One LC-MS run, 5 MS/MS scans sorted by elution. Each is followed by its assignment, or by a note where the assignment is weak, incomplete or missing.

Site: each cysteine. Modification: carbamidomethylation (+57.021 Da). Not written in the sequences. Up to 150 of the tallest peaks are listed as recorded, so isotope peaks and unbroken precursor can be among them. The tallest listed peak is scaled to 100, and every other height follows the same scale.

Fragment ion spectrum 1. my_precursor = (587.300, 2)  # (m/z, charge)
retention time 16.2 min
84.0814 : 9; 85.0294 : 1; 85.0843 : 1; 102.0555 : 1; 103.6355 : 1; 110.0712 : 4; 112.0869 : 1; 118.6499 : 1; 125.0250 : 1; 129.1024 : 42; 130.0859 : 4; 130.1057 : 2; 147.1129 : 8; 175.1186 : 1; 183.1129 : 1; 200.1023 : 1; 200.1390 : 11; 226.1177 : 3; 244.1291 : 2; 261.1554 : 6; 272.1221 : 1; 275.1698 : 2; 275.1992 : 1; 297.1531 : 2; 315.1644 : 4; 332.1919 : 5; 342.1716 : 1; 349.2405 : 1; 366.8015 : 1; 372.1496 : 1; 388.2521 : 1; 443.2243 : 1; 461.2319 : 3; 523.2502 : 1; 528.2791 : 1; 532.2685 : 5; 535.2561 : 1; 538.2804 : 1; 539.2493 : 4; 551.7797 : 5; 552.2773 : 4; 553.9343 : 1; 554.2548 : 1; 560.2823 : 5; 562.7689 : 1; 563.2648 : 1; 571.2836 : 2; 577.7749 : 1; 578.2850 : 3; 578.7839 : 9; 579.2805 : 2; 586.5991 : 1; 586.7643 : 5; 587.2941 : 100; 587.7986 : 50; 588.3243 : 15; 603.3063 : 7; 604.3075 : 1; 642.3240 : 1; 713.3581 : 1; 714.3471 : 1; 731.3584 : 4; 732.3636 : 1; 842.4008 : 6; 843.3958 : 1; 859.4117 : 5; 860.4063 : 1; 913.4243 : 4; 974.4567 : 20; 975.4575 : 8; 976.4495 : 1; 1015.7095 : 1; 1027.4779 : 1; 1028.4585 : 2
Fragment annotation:
y1 +K 147.1129
y2 +N 261.1554
y3 +A 332.1919
y4 +E 461.2319
y5 +A 532.2685
y6 +A 603.3063
y7 +Q 731.3584
y8 +Q 859.4117
y9 +D 974.4567
y10^2 +K 551.7797
b2 +AK 200.1390
b3 +D 315.1644
b4 +Q 443.2243
b5 +Q 571.2836
b6 +A 642.3240
b7 +A 713.3581
b8 +E 842.4008
b9 +A 913.4243
b10 +N 1027.4779
y1-H2O 129.1024
y1-NH3 130.0859
y2-NH3 244.1291
y7-NH3 714.3471
b2-NH3 183.1129
b3-H2O 297.1531
b5-NH3 554.2548
p-H2O^2 578.2850
p-NH3^2 578.7839
p^2 587.2941
internal QA 200.1023
internal AAE 272.1221
internal DQQ 372.1496
imm K-NH3 84.0814
imm E 102.0555
imm K-NH3 M+1 85.0843
y1-H2O M+1 130.1057
y10^2 M+1 552.2773
p-NH3^2 M+1 579.2805
p^2 M+1 587.7986
y6 M+1 604.3075
y7 M+1 732.3636
y9 M+1 975.4575
Proposed sequence: AKDQQAAEANK
Confidence: 99%
Other candidates: none close

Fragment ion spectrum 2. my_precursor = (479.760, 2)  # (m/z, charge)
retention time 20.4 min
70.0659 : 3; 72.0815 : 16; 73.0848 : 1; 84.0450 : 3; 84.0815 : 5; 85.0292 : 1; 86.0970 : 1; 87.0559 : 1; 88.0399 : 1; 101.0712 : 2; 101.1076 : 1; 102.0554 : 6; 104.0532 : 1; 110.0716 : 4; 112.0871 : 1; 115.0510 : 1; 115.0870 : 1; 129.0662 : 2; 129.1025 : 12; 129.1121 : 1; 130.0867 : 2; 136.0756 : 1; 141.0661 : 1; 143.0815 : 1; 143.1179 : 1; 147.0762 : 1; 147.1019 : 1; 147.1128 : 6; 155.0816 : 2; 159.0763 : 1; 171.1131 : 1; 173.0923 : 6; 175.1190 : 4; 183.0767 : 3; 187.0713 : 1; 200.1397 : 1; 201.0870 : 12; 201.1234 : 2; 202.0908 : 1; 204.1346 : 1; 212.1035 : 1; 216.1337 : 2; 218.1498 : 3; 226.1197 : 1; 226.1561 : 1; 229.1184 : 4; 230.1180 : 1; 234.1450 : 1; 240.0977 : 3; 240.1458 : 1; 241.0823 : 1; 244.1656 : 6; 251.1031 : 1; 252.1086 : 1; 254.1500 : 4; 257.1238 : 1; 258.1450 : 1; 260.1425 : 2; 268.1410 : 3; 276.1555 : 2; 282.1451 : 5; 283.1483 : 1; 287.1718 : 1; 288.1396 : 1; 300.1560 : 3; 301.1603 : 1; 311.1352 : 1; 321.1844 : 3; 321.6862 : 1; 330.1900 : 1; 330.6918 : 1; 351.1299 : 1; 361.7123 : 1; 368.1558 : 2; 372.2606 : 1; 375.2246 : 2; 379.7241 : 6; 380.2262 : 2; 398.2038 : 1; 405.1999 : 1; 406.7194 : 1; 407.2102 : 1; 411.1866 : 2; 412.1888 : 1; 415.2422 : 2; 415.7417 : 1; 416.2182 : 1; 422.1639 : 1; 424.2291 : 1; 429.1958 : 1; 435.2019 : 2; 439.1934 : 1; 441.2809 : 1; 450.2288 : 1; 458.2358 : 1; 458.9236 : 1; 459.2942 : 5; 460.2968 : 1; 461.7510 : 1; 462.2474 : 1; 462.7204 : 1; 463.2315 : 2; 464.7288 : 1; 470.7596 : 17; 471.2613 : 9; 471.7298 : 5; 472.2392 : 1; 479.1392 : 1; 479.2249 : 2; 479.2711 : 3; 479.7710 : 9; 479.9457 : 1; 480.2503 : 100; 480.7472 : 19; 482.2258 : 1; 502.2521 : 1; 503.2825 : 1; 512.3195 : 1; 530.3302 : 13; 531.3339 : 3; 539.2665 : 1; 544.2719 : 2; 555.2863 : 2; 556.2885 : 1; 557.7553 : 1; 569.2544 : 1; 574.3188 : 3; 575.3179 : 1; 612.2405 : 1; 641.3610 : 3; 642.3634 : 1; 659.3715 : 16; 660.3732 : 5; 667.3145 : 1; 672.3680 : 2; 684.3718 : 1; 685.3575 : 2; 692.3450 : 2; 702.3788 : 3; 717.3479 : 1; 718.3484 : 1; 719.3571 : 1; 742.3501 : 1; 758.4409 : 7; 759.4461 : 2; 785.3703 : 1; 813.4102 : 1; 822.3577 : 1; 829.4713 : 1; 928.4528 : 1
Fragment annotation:
y1 +K 147.1128
y2 +P 244.1656
y3 +K 372.2606
y4 +S 459.2942
y5 +A 530.3302
y6 +E 659.3715
y6^2 330.1900
y7 +V 758.4409
y7^2 379.7241
y8 +A 829.4713
y8^2 415.2422
b2 +EA 201.0870
b3 +V 300.1560
b4 +E 429.1958
y1-H2O 129.1025
y1-NH3 130.0867
y2-H2O 226.1561
y4-H2O 441.2809
y5-H2O 512.3195
y6-H2O 641.3610
y6-H2O^2 321.1844
b2-H2O 183.0767
b3-H2O 282.1451
b4-H2O 411.1866
b5-H2O 482.2258
b6-H2O 569.2544
a1 102.0554
a2 173.0923
p-H2O^2 470.7596
internal AS-H2O 141.0661
internal AV-CO 143.1179
internal AS 159.0763
internal AV 171.1131
internal VE-CO 201.1234
internal SK 216.1337
internal VE 229.1184
internal ASK 287.1718
imm P 70.0659
imm V 72.0815
imm E-H2O 84.0450
imm K-NH3 84.0815
imm K 101.1076
imm V M+1 73.0848
b2 M+1 202.0908
b3-H2O M+1 283.1483
b3 M+1 301.1603
y6-H2O^2 M+1 321.6862
y6^2 M+1 330.6918
y7^2 M+1 380.2262
b4-H2O M+1 412.1888
y8^2 M+1 415.7417
y4 M+1 460.2968
p-H2O^2 M+1 471.2613
y5 M+1 531.3339
y6-H2O M+1 642.3634
y6 M+1 660.3732
y7 M+1 759.4461
Proposed sequence: EAVEASKPK
Confidence: 90%
Other candidates: none close

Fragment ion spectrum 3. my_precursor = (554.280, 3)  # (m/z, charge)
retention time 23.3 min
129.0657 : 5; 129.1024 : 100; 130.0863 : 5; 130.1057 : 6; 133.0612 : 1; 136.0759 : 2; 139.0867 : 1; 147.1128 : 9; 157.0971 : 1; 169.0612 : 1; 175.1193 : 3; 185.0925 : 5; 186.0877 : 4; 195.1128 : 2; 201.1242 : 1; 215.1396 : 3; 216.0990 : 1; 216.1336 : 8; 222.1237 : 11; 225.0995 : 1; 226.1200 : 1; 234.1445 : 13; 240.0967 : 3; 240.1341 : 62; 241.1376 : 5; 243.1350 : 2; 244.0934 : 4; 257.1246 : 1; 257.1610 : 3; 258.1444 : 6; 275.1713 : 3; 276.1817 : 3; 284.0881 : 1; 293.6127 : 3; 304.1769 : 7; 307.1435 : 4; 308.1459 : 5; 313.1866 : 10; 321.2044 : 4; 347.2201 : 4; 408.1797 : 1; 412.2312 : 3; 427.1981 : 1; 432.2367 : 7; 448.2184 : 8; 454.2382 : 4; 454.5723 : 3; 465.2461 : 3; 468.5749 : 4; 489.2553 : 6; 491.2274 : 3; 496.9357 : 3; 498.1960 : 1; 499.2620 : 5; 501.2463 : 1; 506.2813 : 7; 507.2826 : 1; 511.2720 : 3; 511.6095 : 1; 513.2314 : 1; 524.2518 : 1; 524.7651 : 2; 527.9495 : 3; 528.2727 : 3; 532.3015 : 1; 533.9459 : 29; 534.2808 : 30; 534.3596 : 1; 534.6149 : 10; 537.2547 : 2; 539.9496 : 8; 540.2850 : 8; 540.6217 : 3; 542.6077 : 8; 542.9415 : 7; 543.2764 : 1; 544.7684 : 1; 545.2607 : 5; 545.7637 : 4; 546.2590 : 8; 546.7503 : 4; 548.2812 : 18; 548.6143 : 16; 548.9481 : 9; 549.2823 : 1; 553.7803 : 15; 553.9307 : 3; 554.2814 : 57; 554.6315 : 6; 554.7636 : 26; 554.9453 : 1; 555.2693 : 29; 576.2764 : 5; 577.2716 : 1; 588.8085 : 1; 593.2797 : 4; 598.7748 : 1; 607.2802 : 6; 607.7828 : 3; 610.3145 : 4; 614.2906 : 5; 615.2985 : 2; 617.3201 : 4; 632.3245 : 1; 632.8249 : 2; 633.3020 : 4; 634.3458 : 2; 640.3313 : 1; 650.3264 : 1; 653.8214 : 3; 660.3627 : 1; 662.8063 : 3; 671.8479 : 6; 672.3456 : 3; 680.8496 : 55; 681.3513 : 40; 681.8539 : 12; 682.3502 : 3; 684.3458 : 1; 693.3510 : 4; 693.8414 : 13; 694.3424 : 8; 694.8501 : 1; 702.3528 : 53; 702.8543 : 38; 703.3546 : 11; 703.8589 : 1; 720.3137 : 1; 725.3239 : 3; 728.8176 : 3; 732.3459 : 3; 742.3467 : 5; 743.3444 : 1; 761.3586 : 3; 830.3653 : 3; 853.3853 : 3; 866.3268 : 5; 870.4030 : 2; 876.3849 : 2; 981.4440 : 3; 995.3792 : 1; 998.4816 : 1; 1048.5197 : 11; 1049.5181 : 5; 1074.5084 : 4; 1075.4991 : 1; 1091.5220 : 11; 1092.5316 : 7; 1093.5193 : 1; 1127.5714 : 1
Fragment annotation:
y1 +K 147.1128
y2 +S 234.1445
y5 +TEE 593.2797
y9 1048.5197
y9^2 524.7651
y10^2 +K 588.8085
y11^2 +S 632.3245
y12^2 +P 680.8496
y12^3 454.2382
y13^3 +K 496.9357
y1-H2O 129.1024
y1-NH3 130.0863
y2-H2O 216.1336
y12-H2O^2 671.8479
b6-NH3 693.3510
p-H2O^3 548.2812
p^3 554.2814
y1-H2O M+1 130.1057
y12^3 M+1 454.5723
p-H2O^3 M+1 548.6143
p-H2O^3 M+2 548.9481
p-H2O^3 M+3 549.2823
y11^2 M+1 632.8249
y12-H2O^2 M+1 672.3456
y12^2 M+1 681.3513
y12^2 M+2 681.8539
y12^2 M+3 682.3502
y9 M+1 1049.5181
Proposed sequence: (carb)-EKPSKPTEKTEESK
Confidence: 45%
Other candidates: EKPSKPTEK(carb)TEESK (prob. 40%)
The peaks do not settle the modification site.

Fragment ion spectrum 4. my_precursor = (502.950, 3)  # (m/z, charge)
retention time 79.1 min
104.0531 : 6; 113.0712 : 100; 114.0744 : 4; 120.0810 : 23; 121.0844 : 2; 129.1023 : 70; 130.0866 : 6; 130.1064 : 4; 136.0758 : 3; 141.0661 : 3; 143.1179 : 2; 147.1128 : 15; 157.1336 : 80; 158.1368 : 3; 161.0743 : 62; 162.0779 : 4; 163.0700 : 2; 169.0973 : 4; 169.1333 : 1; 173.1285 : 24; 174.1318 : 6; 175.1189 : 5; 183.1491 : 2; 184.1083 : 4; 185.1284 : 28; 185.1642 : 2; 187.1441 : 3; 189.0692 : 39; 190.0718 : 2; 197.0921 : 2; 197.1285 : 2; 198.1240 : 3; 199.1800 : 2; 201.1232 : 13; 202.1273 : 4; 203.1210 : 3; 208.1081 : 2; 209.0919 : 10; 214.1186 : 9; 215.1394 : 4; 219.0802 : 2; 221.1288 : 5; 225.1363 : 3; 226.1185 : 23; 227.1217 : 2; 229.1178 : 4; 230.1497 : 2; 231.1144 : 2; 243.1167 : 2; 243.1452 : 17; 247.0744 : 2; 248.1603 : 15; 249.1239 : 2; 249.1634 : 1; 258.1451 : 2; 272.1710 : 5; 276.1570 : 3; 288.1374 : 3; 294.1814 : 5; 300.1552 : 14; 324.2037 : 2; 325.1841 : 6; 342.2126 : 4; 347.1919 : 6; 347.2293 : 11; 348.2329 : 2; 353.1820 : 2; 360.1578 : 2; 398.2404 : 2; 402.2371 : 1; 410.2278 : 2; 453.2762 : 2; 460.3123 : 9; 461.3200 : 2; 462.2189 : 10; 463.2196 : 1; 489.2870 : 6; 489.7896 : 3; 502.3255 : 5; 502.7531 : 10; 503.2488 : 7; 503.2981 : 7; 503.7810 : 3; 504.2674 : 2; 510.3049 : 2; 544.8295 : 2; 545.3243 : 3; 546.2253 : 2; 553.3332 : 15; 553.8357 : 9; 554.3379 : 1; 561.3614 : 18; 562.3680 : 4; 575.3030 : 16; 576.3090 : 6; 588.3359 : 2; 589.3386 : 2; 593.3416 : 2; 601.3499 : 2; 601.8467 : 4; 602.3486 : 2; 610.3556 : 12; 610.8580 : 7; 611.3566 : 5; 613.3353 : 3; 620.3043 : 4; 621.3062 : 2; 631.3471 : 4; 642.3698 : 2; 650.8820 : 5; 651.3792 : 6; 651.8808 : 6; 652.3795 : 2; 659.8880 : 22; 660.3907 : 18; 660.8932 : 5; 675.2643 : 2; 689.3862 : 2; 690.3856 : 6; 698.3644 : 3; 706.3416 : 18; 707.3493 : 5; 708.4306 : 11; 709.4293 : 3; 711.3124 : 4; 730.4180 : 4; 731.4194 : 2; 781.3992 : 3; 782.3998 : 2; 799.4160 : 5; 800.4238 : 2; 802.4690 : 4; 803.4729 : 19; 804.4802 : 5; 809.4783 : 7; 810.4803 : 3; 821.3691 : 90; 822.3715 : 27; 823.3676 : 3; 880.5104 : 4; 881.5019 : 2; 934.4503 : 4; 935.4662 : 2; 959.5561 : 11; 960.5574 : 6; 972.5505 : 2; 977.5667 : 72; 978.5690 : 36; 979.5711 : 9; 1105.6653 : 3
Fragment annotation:
y1 +K 147.1128
y2 +T 248.1603
y3 +V 347.2293
y4 +I 460.3123
y5 +T 561.3614
y6 +F 708.4306
y7 +T 809.4783
y8 +A 880.5104
y9 +P 977.5667
y9^2 489.2870
y10 +K 1105.6653
y10^2 553.3332
y11^2 +N 610.3556
y12^2 +V 659.8880
b2 +GM 189.0692
b3 +V 288.1374
b7 698.3644
b8 +T 799.4160
y1-H2O 129.1023
y1-NH3 130.0866
y2-H2O 230.1497
y9-H2O 959.5561
y11-H2O^2 601.3499
y11-NH3^2 601.8467
y12-H2O^2 650.8820
y12-NH3^2 651.3792
b8-H2O 781.3992
a2 161.0743
internal VNK 342.2126
internal KPAT 398.2404
internal PATFTI 631.3471
imm M 104.0531
imm F 120.0810
imm F M+1 121.0844
y1-H2O M+1 130.1064
a2 M+1 162.0779
b2 M+1 190.0718
y2 M+1 249.1634
y3 M+1 348.2329
y4 M+1 461.3200
y9^2 M+1 489.7896
y10^2 M+1 553.8357
y10^2 M+2 554.3379
y5 M+1 562.3680
y11-NH3^2 M+1 602.3486
y11^2 M+1 610.8580
y11^2 M+2 611.3566
y12-NH3^2 M+1 651.8808
y12-NH3^2 M+2 652.3795
y12^2 M+1 660.3907
y12^2 M+2 660.8932
y6 M+1 709.4293
b8-H2O M+1 782.3998
b8 M+1 800.4238
y7 M+1 810.4803
y9-H2O M+1 960.5574
y9 M+1 978.5690
y9 M+2 979.5711
Proposed sequence: GMVNKPATFTIVTK
Confidence: 99%
Other candidates: none close

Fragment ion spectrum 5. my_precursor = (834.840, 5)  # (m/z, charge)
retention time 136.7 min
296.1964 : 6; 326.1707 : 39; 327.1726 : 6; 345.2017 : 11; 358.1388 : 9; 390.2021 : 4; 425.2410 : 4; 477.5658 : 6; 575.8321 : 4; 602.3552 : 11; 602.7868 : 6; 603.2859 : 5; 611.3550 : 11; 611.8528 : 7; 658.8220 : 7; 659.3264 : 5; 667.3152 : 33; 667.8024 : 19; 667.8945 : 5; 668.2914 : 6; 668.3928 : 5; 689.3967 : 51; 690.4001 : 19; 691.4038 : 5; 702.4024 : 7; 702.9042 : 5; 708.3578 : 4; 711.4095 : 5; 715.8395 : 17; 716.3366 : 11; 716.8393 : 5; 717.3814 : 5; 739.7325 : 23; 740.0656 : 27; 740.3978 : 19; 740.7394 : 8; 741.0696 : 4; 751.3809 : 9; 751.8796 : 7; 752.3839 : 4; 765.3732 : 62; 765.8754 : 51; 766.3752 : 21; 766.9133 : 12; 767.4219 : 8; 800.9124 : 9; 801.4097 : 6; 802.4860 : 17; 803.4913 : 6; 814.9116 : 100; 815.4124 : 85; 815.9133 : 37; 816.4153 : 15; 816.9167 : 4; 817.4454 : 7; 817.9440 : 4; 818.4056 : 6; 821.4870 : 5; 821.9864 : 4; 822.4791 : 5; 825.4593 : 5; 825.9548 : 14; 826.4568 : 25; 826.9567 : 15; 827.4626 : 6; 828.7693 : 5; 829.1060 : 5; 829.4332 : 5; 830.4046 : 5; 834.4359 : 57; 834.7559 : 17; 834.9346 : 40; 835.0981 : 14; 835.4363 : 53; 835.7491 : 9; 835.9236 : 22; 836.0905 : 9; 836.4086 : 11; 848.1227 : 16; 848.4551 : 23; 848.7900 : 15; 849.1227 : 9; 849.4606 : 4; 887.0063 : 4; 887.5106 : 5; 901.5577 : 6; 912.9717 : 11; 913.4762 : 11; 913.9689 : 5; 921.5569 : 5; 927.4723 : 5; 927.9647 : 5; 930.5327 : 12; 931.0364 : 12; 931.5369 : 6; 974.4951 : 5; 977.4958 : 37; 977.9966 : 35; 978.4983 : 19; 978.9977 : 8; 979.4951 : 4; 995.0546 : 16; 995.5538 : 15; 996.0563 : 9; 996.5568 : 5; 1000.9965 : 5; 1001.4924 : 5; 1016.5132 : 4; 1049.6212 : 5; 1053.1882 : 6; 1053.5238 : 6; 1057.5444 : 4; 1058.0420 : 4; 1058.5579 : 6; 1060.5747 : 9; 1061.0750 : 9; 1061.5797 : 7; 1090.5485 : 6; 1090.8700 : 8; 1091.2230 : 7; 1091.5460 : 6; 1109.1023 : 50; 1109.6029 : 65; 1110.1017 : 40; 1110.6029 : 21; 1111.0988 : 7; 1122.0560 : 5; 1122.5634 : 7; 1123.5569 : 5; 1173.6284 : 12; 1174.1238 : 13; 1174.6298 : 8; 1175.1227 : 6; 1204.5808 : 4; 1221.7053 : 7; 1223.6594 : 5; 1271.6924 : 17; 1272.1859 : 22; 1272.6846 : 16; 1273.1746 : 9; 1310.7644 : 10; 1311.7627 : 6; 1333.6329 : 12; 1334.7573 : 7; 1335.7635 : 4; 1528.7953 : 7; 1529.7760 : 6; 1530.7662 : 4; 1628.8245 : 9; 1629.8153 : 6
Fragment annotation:
y6 689.3967
y6^2 345.2017
y7 +I 802.4860
y8 +V 901.5577
y14^2 821.4870
y15^2 +M 887.0063
y16^2 +S 930.5327
y17^2 +E 995.0546
y18^2 +M 1060.5747
y19^2 +P 1109.1023
y19^3 739.7325
y20^2 +E 1173.6284
y22^2 +PV 1271.6924
y22^3 848.1227
b7 717.3814
b9 +WA 974.4951
b11 +TE 1204.5808
b11^2 602.7868
b12 +E 1333.6329
b12^2 667.3152
b13^2 +P 715.8395
b13^3 477.5658
b14 +V 1529.7760
b14^2 765.3732
b15 +V 1628.8245
b15^2 814.9116
b17^2 +PV 912.9717
b18^2 +E 977.4958
b29^3 1090.5485
b10-H2O 1057.5444
internal PVV 296.1964
internal EPV 326.1707
internal EPVV 425.2410
internal EPV M+1 327.1726
b11^2 M+1 603.2859
y6 M+1 690.4001
y6 M+2 691.4038
b13^2 M+1 716.3366
b13^2 M+2 716.8393
y19^3 M+1 740.0656
y19^3 M+2 740.3978
b14^2 M+1 765.8754
b14^2 M+2 766.3752
y7 M+1 803.4913
b15^2 M+1 815.4124
b15^2 M+2 815.9133
b15^2 M+3 816.4153
y14^2 M+1 821.9864
y22^3 M+1 848.4551
y22^3 M+2 848.7900
y22^3 M+3 849.1227
y15^2 M+1 887.5106
b17^2 M+1 913.4762
y16^2 M+1 931.0364
y16^2 M+2 931.5369
b18^2 M+1 977.9966
b18^2 M+2 978.4983
b18^2 M+3 978.9977
y17^2 M+1 995.5538
y17^2 M+2 996.0563
y17^2 M+3 996.5568
y18^2 M+1 1061.0750
y18^2 M+2 1061.5797
y19^2 M+1 1109.6029
y19^2 M+2 1110.1017
y19^2 M+3 1110.6029
y20^2 M+1 1174.1238
y20^2 M+2 1174.6298
y20^2 M+3 1175.1227
y22^2 M+1 1272.1859
y22^2 M+2 1272.6846
b14 M+1 1530.7662
b15 M+1 1629.8153
Proposed sequence: PGARPTHWATEEPVVPVEPMESMLRPFNLVIPFAVQK
Confidence: 99%
Other candidates: none close

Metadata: organism=Homo sapiens. Experimental condition: material: glioblastoma cell line cells. MS/MS fragmentation: HCD.